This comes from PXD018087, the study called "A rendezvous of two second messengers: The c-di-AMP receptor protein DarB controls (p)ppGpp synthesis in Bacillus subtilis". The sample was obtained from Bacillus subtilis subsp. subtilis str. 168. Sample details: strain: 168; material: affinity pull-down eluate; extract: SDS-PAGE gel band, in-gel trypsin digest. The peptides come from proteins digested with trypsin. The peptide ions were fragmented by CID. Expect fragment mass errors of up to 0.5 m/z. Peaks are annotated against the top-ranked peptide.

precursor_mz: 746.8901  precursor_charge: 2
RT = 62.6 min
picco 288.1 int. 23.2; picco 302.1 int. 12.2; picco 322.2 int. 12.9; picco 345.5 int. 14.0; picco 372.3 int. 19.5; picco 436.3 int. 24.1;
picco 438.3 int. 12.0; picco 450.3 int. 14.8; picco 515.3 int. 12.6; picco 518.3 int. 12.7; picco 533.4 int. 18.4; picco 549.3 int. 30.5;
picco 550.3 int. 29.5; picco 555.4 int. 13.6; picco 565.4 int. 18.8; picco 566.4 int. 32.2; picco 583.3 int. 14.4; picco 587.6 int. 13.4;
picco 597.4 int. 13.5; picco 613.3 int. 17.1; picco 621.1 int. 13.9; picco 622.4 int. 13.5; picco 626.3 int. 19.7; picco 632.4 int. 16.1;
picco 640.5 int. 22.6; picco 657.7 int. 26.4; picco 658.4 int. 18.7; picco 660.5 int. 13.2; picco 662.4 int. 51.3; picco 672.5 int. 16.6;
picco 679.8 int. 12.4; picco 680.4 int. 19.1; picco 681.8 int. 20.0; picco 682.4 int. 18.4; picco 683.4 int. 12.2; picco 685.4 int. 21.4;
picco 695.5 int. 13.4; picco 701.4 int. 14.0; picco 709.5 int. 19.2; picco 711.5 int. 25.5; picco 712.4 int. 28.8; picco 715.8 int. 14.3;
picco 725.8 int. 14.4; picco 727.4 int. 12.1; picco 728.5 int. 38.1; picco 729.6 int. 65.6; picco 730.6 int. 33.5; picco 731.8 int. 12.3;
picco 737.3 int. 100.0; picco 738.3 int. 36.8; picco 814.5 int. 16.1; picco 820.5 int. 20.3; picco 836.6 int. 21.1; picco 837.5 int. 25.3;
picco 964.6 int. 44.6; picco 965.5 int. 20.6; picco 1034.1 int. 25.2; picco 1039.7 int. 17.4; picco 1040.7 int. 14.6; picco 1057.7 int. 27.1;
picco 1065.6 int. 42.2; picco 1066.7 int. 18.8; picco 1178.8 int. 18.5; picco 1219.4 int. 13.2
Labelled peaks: 662.4 = y5+, 964.6 = y8+, 1065.6 = y9+, 549.3 = y4+, 1057.7 = b11+, 436.3 = y3+, 640.5 = b7-NH3+, 836.6 = y7+, 965.5 = y8+ isotope, 1066.7 = y9+ isotope, 1178.8 = y10+, 533.4 = y9++, 1039.7 = b11-H2O+, 814.5 = b9-NH3+, 1040.7 = b11-H2O+ isotope, 322.2 = y2+, 727.4 = b8-NH3+
Assignment: LGGSLTQSSILNM(ox)R (98%)
Modifications: oxidation on M13 | Molecular formula: C61H109N19O22S | Precursor error: -3.9 ppm | Backbone bonds with an ion: 8 of 13 | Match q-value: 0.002 | Protein: Arginine decarboxylase (speA, P21885) | Location: 227-240 | Protein's organism: Bacillus subtilis | Neutral mass: 1491.766 Da | Order taken from the database: L1-S4, M13-R14